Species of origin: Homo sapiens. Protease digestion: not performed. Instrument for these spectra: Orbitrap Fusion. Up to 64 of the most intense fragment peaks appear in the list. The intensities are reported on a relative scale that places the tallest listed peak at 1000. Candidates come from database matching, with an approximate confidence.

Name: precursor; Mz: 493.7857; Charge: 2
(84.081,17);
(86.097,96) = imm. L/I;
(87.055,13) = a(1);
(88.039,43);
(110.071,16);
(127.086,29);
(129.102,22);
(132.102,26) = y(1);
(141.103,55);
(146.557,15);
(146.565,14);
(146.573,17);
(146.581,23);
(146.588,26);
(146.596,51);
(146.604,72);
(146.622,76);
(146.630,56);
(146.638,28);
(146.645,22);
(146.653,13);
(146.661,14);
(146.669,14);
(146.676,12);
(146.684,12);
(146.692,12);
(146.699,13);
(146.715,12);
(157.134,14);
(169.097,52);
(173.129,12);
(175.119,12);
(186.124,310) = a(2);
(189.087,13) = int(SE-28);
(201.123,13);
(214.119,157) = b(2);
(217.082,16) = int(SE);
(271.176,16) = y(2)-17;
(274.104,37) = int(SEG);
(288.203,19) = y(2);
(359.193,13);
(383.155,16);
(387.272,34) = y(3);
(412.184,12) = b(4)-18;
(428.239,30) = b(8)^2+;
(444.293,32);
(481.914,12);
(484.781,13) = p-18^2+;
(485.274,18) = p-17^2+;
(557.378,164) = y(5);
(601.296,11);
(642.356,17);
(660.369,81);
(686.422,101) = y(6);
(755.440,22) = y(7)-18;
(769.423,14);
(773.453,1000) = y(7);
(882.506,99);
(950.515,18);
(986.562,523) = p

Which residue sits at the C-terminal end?
Leucine or isoleucine (L/I)

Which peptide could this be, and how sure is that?
NVSEGIVRL
Posterior probability: 0.99

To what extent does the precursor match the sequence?
theoretical_mz=493.7851; error=+1.2 ppm.

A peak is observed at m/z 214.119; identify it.
Assignment for m/z 214.119: b(2), i.e. the first 2 residues (NV), charge 1+.

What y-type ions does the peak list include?
y1, y2, y3, y5, y6 and y7.